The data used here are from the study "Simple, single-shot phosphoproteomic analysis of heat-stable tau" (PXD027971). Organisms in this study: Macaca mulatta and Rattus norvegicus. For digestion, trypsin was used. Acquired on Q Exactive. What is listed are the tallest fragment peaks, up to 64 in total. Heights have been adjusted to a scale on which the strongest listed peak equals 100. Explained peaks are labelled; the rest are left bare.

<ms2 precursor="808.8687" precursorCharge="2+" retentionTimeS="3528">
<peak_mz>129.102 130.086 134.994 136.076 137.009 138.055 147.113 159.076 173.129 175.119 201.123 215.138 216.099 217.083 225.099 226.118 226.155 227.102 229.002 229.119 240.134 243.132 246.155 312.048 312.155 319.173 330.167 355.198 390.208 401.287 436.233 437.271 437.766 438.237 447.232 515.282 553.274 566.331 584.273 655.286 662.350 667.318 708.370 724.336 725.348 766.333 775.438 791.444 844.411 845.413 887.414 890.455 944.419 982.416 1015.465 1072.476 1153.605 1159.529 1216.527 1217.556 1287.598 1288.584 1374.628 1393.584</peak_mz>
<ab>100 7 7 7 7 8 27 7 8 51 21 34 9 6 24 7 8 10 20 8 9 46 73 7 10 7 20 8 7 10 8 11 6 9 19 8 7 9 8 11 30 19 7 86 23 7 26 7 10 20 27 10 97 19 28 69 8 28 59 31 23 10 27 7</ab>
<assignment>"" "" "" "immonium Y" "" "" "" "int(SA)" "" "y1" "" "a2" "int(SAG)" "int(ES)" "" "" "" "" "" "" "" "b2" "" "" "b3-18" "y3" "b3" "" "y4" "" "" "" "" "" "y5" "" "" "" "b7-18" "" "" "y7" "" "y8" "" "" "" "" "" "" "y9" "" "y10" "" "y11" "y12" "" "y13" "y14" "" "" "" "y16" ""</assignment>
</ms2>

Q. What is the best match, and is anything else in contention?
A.
#1 LESAGSGAGYGGYGAGSR, 0.99

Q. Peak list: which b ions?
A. b2 and b3.

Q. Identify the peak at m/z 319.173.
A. m/z 319.173, ion y3, the last 3 residues (GSR), charge 1+.